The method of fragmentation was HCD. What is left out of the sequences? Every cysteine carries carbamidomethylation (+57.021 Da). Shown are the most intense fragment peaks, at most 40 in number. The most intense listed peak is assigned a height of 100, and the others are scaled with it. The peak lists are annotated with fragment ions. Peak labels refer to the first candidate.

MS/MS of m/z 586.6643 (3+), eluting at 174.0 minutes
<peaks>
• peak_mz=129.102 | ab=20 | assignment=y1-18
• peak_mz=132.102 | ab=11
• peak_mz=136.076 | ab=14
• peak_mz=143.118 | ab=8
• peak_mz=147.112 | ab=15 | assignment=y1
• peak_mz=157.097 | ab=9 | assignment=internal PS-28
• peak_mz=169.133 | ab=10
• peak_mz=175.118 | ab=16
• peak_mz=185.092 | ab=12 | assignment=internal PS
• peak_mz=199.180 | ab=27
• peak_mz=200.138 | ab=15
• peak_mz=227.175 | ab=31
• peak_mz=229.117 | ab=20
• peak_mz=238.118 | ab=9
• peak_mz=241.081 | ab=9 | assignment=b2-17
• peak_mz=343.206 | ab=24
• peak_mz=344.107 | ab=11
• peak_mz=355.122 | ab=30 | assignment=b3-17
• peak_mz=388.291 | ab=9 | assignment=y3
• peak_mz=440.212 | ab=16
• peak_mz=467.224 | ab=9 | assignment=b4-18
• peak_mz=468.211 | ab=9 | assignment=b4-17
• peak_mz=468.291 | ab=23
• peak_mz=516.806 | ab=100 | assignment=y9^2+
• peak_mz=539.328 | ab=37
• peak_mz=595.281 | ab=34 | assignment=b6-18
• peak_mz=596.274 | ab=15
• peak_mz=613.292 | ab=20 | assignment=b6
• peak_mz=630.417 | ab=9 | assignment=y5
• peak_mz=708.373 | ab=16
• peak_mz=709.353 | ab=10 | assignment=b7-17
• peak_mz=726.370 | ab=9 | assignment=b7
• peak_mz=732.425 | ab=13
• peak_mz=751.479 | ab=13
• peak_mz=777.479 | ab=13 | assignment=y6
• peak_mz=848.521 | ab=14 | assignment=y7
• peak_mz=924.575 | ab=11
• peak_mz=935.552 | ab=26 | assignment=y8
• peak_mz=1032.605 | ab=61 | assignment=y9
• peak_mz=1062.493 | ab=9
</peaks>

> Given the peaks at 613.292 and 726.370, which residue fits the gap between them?
It works out to 113.078, which fits leucine or isoleucine (L/I) (residue mass 113.084).

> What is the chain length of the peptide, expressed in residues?
16 residues in total.

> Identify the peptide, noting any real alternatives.
QENIAGIPSAFLELKK
Estimated confidence: very strong
Other possibilities: none close

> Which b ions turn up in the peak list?
b6 and b7.

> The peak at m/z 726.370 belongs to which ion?
Peak at m/z 726.370, assigned b7: the first 7 residues (QENIAGI), charge 1+.

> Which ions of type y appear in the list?
y1, y3, y5, y6, y7, y8 and y9.

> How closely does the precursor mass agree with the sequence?
Theory gives m/z 586.6647; the error is then -0.7 ppm.